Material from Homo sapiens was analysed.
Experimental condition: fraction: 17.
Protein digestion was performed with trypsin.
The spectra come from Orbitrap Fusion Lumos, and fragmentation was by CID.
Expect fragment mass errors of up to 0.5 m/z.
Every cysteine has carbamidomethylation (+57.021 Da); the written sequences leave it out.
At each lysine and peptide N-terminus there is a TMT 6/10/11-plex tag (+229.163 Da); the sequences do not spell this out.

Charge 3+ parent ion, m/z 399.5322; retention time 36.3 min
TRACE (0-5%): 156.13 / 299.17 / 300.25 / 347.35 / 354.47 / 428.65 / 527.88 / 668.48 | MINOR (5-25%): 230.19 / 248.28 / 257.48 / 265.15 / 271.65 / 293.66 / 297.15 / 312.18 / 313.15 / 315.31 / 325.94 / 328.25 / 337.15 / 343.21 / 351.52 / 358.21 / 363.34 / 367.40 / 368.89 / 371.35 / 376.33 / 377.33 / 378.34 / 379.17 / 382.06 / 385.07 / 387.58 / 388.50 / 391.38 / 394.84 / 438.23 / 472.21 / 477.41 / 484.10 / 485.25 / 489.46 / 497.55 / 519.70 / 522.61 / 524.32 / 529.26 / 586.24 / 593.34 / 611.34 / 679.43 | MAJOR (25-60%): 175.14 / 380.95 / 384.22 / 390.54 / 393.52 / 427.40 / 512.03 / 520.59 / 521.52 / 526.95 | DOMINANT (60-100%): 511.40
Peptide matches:
#1 FFSGGCHR 99%
Modifications: only the fixed ones | Molecular formula: C50[13C]4H78N15[15N]O13S | Theoretical neutral mass: 1195.5760 Da | Precursor error: -1.0 ppm | Share of listed intensity explained: 27% | Bond coverage: 7 of 7 | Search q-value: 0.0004 | Taxon: Homo sapiens | Order not shown by the fragments: none
Annotation: {"175.14": "y1 +R", "312.18": "y2 +H", "472.21": "y3 +C", "529.26": "y4 +G", "265.15": "y4++", "586.24": "y5 +G", "293.66": "y5++", "337.15": "y6++ +S", "377.33": "b1 +F", "524.32": "b2 +F", "611.34": "b3 +S", "668.48": "b4 +G", "363.34": "b5++ +G", "512.03": "b7++ +CH", "593.34": "b3-H2O", "393.52": "p-H2O+++"}